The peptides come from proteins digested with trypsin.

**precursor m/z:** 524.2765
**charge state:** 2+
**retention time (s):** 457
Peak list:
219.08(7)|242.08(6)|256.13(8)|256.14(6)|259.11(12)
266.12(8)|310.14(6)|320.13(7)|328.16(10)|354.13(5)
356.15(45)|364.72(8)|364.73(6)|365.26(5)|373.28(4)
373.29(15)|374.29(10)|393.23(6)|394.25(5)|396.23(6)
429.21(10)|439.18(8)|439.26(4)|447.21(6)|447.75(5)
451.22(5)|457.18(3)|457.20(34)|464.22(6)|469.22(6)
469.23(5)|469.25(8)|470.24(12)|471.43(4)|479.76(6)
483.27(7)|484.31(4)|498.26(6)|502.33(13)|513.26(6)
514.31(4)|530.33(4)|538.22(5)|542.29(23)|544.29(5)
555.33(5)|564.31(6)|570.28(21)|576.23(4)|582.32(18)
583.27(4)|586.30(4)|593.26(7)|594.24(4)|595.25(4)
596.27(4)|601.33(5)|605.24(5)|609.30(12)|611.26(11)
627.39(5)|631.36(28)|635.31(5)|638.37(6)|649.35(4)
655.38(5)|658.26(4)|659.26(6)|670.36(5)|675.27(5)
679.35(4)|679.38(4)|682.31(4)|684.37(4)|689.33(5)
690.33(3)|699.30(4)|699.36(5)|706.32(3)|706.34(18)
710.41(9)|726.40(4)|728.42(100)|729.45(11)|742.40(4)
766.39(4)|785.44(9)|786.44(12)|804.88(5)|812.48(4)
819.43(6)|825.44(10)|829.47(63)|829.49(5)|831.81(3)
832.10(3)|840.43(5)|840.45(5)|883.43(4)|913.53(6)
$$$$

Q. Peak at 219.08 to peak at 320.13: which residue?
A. Taking the difference yields 101.05, in agreement with threonine (T), residue mass 101.05.

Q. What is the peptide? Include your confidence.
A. AM(ox)TPEEILK (confidence 98%)

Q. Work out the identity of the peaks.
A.
- 373.28: y3
- 502.33: y4
- 631.36: y5
- 728.42: y6
- 364.72: y6++
- 829.47: y7
- 219.08: b2
- 320.13: b3
- 675.27: b6
- 484.31: y4-H2O
- 710.41: y6-H2O
- 479.76: y8-H2O++
- 883.43: b8-H2O
- 457.20: internal TPEE
- 469.23: internal PEEI
- 582.32: internal PEEIL

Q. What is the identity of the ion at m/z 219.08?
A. Identity of m/z 219.08: b2 - the first 2 residues (AM), charge 1+.

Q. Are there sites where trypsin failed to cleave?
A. No site was missed.